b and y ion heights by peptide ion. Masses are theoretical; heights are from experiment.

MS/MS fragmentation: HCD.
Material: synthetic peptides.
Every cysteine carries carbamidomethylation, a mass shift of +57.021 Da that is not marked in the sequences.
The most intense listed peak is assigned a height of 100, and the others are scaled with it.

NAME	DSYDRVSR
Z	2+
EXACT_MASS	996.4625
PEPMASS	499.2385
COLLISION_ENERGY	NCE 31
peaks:
    175.119; 15 = y1+
    203.066; 5 = b2+
    259.164; 38 = y4++
    262.151; 4 = y2+
    361.219; 4 = y3+
    398.209; 3 = y6++
    441.725; 100 = y7++
    637.258; 2 = b5+
    736.326; 2 = b6+
    823.358; 6 = b7+
END

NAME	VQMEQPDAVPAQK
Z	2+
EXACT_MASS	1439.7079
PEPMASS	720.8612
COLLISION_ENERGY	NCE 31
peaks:
    147.113; 4 = y1+
    228.134; 53 = b2+
    275.171; 4 = y2+
    346.208; 3 = y3+
    359.175; 10 = b3+
    413.227; 2 = y8++
    443.261; 100 = y4+
    488.217; 11 = b4+
    542.330; 5 = y5+
    613.367; 7 = y6+
    616.276; 5 = b5+
    728.394; 3 = y7+
    825.446; 64 = y8+
    899.393; 2 = b8+
    953.505; 8 = y9+
    998.461; 3 = b9+
    1082.548; 11 = y10+
    1213.588; 21 = y11+
END

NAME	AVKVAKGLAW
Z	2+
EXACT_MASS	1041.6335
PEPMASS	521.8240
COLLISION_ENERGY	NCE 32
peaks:
    171.113; 28 = b2+
    205.097; 63 = y1+
    276.134; 38 = y2+
    299.208; 20 = b3+
    384.261; 3 = b8++
    398.276; 30 = b4+
    419.779; 3 = b9++
    436.771; 100 = y8++
    446.240; 3 = y4+
    469.313; 31 = b5+
    486.305; 10 = y9++
    574.335; 24 = y5+
    597.408; 23 = b6+
    645.372; 65 = y6+
    654.430; 5 = b7+
    744.440; 76 = y7+
    767.514; 17 = b8+
    838.551; 25 = b9+
    872.535; 60 = y8+
    971.604; 1 = y9+
END

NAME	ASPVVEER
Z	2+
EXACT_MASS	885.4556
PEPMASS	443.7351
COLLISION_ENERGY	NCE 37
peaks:
    159.076; 8 = b2+
    175.119; 24 = y1+
    304.162; 16 = y2+
    364.701; 11 = y6++
    433.204; 22 = y3+
    532.273; 100 = y4+
    631.341; 60 = y5+
    728.394; 27 = y6+
END

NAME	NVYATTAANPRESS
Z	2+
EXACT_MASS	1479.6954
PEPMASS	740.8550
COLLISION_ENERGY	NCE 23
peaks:
    193.082; 2 = y2+
    214.119; 87 = b2+
    322.124; 3 = y3+
    377.182; 72 = b3+
    448.219; 48 = b4+
    478.226; 5 = y4+
    517.249; 5 = y10++
    549.267; 25 = b5+
    552.768; 1 = y11++
    575.278; 100 = y5+
    634.299; 62 = y12++
    644.818; 3 = b12++
    650.314; 11 = b6+
    683.833; 2 = y13++
    688.334; 7 = b13++
    689.321; 69 = y6+
    721.352; 17 = b7+
    760.358; 91 = y7+
    792.389; 18 = b8+
    831.396; 61 = y8+
    906.432; 16 = b9+
    932.443; 56 = y9+
    1033.491; 69 = y10+
    1104.528; 54 = y11+
    1159.585; 2 = b11+
    1267.591; 55 = y12+
    1288.628; 1 = b12+
END

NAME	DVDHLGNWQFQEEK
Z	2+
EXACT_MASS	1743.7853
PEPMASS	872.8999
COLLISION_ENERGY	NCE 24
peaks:
    147.113; 14 = y1+
    215.103; 3 = b2+
    276.155; 24 = y2+
    330.130; 1 = b3+
    405.198; 17 = y3+
    467.188; 56 = b4+
    533.257; 17 = y4+
    580.273; 72 = b5+
    606.775; 1 = b10++
    637.294; 14 = b6+
    670.805; 3 = b11++
    680.325; 27 = y5+
    708.339; 66 = y11++
    735.326; 6 = b12++
    751.337; 17 = b7+
    765.852; 51 = y12++
    799.847; 4 = b13++
    808.384; 15 = y6+
    815.386; 23 = y13++
    937.416; 15 = b8+
    994.463; 18 = y7+
    1065.475; 23 = b9+
    1108.506; 14 = y8+
    1165.527; 100 = y9+
    1212.543; 17 = b10+
    1278.611; 39 = y10+
    1340.602; 15 = b11+
    1415.670; 1 = y11+
    1469.644; 15 = b12+
    1530.697; 3 = y12+
    1598.687; 11 = b13+
END

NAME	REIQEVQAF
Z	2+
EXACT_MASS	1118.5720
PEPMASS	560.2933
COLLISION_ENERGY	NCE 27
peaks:
    166.086; 90 = y1+
    237.123; 75 = y2+
    264.150; 4 = b4++
    286.151; 2 = b2+
    328.672; 29 = b5++
    365.182; 14 = y3+
    378.206; 51 = b6++
    399.235; 11 = b3+
    442.235; 20 = b7++
    464.250; 2 = y4+
    477.754; 36 = b8++
    527.294; 25 = b4+
    656.336; 100 = b5+
    755.405; 83 = b6+
    883.463; 92 = b7+
    954.500; 32 = b8+
END

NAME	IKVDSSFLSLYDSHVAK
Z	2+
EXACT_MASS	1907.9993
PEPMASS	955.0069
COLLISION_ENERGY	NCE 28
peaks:
    242.186; 48 = b2+
    317.218; 15 = y3+
    341.255; 21 = b3+
    456.282; 23 = b4+
    541.309; 40 = y5+
    630.346; 16 = b6+
    796.901; 16 = b14++
    819.400; 47 = y7+
    834.417; 57 = y15++
    846.436; 61 = b15++
    881.954; 14 = b16++
    890.498; 39 = b8+
    898.465; 59 = y16++
    932.484; 18 = y8+
    1019.516; 100 = y9+
    1132.600; 50 = y10+
    1279.668; 19 = y11+
    1368.705; 17 = b12+
    1453.732; 15 = y13+
    1568.759; 41 = y14+
    1667.828; 14 = y15+
END

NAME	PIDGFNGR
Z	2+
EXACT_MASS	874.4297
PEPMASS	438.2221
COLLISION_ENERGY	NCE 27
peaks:
    175.119; 1 = y1+
    211.144; 13 = b2+
    232.140; 2 = y2+
    326.171; 7 = b3+
    346.183; 2 = y3+
    493.252; 3 = y4+
    550.273; 29 = y5+
    665.300; 100 = y6+
    778.384; 31 = y7+
END

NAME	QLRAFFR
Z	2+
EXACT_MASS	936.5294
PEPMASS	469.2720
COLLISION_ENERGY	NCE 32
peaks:
    175.119; 100 = y1+
    235.148; 1 = b4++
    242.150; 7 = b2+
    308.682; 2 = b5++
    322.187; 30 = y2+
    348.701; 10 = y5++
    382.216; 2 = b6++
    398.251; 13 = b3+
    405.243; 13 = y6++
    540.293; 70 = y4+
    616.357; 31 = b5+
    696.394; 2 = y5+
    763.425; 37 = b6+
END